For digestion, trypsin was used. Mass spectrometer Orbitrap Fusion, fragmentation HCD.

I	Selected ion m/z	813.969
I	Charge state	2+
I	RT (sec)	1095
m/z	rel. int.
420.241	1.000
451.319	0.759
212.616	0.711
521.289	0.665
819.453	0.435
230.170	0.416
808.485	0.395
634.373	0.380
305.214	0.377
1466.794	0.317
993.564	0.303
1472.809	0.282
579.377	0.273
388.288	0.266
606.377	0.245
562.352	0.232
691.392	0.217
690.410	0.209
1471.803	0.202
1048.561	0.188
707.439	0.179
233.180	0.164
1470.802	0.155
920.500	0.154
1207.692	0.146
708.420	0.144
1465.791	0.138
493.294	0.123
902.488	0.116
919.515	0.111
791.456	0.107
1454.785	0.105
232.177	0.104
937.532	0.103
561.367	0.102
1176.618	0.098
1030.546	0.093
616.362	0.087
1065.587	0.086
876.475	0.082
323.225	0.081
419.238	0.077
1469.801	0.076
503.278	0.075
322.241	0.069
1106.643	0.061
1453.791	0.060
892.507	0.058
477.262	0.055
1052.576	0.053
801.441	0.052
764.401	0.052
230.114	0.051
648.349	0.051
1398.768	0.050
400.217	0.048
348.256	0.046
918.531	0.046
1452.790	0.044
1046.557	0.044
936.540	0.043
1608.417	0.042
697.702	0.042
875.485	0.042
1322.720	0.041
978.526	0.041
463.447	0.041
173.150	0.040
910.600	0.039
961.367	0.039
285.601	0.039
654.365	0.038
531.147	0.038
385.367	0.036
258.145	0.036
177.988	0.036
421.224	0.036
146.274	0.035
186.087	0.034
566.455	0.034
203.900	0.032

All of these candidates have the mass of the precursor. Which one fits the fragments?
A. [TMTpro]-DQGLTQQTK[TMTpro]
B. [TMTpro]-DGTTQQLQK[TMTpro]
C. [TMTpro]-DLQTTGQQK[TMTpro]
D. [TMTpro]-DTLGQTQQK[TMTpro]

Answer: D
Matching b and y ions: 6 for A, 7 for B, 8 for C and 16 for D.

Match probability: 0.99
Identified fragments:
420.241 b1
451.319 y1
521.289 b2
819.453 b5
808.485 y4
634.373 b3
305.214 whole tag
993.564 y6
579.377 y2
606.377 a3
562.352 y2-NH3
691.392 b4
690.410 y3-NH3
1048.561 b7
707.439 y3
920.500 b6
1207.692 y8
493.294 a2
902.488 b6-H2O
919.515 y5-NH3
791.456 y4-NH3
561.367 y2-H2O
1176.618 b8
1030.546 b7-H2O
616.362 b3-H2O
503.278 b2-H2O
1106.643 y7
892.507 a6
801.441 b5-H2O
230.114 internal QT
400.217 internal TLGQ
918.531 y5-H2O
936.540 y5
186.087 internal GQ